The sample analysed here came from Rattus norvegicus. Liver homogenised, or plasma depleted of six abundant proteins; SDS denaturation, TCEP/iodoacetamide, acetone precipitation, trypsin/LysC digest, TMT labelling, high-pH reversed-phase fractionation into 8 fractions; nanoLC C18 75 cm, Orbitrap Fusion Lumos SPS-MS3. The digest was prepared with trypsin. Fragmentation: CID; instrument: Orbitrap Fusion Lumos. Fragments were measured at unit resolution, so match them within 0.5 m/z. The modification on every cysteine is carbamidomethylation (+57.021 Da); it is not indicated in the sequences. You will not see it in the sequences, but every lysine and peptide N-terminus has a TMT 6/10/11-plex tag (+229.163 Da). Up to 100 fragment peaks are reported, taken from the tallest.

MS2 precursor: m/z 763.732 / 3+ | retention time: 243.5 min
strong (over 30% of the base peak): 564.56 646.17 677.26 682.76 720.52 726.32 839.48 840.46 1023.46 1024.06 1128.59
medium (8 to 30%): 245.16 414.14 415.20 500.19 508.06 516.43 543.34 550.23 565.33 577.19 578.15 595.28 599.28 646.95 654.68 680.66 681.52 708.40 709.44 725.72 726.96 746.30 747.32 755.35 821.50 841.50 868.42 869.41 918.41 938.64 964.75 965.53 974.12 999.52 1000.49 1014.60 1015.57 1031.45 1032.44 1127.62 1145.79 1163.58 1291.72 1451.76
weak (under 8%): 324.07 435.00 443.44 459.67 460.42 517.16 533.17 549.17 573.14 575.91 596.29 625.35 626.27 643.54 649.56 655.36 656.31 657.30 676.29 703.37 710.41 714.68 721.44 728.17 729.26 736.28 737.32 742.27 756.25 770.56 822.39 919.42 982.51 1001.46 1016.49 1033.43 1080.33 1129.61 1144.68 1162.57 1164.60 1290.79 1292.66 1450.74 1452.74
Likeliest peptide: EAILNDEIYCPPETAVLL (confidence 0.90)
Formula: C100[13C]4H166N21[15N]O33S
Bonds covered: 9 of 17
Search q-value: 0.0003
Precursor neutral mass: 2288.174 Da
Cleavage: one end was not made by the enzyme
Residues whose order the peaks leave open: E1-I3, L4-N5, D6-E7, P11-E13, A15-V16
Fragment assignments: y2 = 245.16, y4 = 415.20, y5 = 516.43, b3 = 543.34, b8^2+ = 564.56, b9^2+ = 646.17, b10^2+ = 726.32, b5 = 770.56, y8-H2O = 821.50, y8-H2O iso1 = 822.39, y8 = 839.48, b6-NH3 = 868.42, b15-H2O^2+ = 964.75, y9 = 999.52, b7 = 1014.60, b7 iso1 = 1015.57, b16^2+ = 1023.46, b8 = 1127.62, y10 = 1162.57, b9 = 1290.79, b10 = 1450.74